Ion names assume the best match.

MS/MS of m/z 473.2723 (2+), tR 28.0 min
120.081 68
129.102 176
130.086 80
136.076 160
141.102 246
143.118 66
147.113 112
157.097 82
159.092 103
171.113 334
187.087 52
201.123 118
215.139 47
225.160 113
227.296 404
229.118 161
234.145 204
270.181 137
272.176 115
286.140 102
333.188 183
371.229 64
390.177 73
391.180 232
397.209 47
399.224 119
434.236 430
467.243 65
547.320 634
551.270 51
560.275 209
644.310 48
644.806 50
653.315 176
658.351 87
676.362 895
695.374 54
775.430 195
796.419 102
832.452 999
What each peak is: {"333.188": "y3", "434.236": "y4", "547.320": "y5", "676.362": "y6", "775.430": "y7", "832.452": "y8", "171.113": "b2", "270.181": "b3", "399.224": "b4", "658.351": "y6-H2O", "143.118": "a2", "371.229": "a4", "129.102": "int(GV-CO)", "157.097": "int(GV)", "201.123": "int(VE-CO)", "215.139": "int(LT)", "229.118": "int(VE)", "286.140": "int(GVE)"}
Candidate sequences:
#1 IGVELTGRT: very high, 99%
Modified residues: none | Molecular formula: C40H72N12O14 | Calculated monoisotopic mass: 944.5291 Da | Error: +1.0 ppm | Bond coverage: 6 of 8 | Protein match: Apolipoprotein B-100 (APOB, P04114) | Species: Homo sapiens | Precursor neutral mass: 944.530 Da | Specificity: one end was not made by the enzyme | Stretches of unproven order: G7-T9

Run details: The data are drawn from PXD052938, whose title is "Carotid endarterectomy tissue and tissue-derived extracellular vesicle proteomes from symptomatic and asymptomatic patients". Origin (species): Homo sapiens. The proteins were cleaved with trypsin. How were the spectra acquired? On Orbitrap Exploris 480, using HCD.